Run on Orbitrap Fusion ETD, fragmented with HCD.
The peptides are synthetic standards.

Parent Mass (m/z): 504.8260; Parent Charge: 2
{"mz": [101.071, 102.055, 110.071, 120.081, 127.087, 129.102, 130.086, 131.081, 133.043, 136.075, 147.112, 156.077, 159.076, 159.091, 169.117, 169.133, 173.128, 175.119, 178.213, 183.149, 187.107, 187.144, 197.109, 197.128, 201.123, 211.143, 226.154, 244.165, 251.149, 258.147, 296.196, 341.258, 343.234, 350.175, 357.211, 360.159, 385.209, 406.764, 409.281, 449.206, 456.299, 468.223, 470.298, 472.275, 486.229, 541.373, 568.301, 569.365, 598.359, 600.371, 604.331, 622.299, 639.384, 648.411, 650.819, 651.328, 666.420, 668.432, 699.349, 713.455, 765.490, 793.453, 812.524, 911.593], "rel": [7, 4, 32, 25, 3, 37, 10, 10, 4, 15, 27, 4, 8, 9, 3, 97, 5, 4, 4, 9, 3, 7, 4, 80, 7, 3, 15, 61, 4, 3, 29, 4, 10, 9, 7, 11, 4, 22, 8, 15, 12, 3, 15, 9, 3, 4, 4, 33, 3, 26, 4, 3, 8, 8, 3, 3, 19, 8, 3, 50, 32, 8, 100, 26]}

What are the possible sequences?
PVVLKEVPK
Estimated confidence: confident

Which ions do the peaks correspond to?
147.11: y1 | 244.17: y2 | 343.23: y3 | 472.28: y4 | 600.37: y5 | 713.46: y6 | 812.52: y7 | 406.76: y7++ | 911.59: y8 | 456.30: y8++ | 197.13: b2 | 296.20: b3 | 409.28: b4 | 666.42: b6 | 765.49: b7 | 129.10: y1-H2O | 130.09: y1-NH3 | 226.15: y2-H2O | 648.41: b6-H2O | 169.13: a2 | 258.15: KE internal | 341.26: VLK internal | 357.21: KEV internal | 470.30: VLKE internal | 102.06: imm. E